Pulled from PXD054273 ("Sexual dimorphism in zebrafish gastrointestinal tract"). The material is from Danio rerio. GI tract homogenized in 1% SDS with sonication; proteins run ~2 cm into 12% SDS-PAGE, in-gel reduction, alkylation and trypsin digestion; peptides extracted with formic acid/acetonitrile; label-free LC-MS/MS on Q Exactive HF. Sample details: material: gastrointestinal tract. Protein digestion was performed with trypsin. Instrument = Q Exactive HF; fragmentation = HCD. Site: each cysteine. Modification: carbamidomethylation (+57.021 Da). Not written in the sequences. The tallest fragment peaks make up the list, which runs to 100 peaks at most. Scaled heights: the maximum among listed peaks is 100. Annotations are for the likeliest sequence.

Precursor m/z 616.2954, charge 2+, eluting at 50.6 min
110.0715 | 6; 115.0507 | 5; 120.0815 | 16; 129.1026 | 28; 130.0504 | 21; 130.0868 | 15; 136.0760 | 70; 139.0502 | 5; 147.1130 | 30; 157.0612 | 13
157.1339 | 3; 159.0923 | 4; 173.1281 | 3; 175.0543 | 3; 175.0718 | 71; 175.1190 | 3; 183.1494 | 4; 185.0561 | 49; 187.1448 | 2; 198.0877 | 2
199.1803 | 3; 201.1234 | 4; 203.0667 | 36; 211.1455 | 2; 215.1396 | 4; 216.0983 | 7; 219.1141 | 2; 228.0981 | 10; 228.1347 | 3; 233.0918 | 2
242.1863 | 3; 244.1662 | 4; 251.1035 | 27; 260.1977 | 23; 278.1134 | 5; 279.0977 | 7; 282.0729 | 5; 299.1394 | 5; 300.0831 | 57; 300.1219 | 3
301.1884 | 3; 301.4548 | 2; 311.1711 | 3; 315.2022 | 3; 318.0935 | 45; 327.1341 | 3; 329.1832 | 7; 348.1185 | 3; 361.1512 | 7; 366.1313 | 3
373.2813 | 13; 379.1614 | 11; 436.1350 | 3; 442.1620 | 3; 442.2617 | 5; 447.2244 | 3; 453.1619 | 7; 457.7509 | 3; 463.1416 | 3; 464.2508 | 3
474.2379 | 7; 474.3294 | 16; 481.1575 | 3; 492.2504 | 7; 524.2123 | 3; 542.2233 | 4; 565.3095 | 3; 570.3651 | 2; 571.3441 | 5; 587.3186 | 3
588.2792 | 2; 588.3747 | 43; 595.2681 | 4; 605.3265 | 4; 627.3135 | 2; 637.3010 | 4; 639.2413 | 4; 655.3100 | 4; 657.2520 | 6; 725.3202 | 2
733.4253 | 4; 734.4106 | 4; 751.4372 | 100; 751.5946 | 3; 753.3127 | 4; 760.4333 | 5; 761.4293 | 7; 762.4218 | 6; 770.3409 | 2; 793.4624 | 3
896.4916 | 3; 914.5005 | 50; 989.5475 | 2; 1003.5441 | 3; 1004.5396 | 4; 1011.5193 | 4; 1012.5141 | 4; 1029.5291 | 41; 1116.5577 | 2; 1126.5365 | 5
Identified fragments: 129.1026 = y1-H2O; 130.0868 = y1-NH3; 136.0760 = imm Y; 147.1130 = y1; 175.0718 = a2; 185.0561 = b2-H2O; 187.1448 = internal TL-CO; 198.0877 = internal NT-H2O; 203.0667 = b2; 215.1396 = internal TL; 216.0983 = internal NT; 242.1863 = y2-H2O; 251.1035 = internal DY-CO; 260.1977 = y2; 278.1134 = internal YN; 279.0977 = internal DY; 299.1394 = internal YY-CO; 300.0831 = b3-H2O; 311.1711 = internal NTL-H2O; 318.0935 = b3; 327.1341 = internal YY; 329.1832 = internal NTL; 348.1185 = internal SDY-H2O; 361.1512 = internal YNT-H2O; 366.1313 = internal SDY; 373.2813 = y3; 379.1614 = internal YNT; 442.1620 = internal DYY; 453.1619 = a4; 457.7509 = y7++; 474.3294 = y4; 481.1575 = b4; 542.2233 = internal YYNT; 570.3651 = y5-H2O; 571.3441 = y5-NH3; 588.3747 = y5; 733.4253 = y6-H2O; 734.4106 = y6-NH3; 751.4372 = y6; 896.4916 = y7-H2O; 914.5005 = y7; 1011.5193 = y8-H2O; 1012.5141 = y8-H2O isotope; 1029.5291 = y8; 1116.5577 = y9
Possible sequences:
1. DSDYYNTLLK [99%]
Molecular formula: C55H82N12O20 | Precursor mass error: -0.5 ppm | Matched intensity: 77% | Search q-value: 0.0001 | Species: Danio rerio | Precursor neutral mass: 1230.576 Da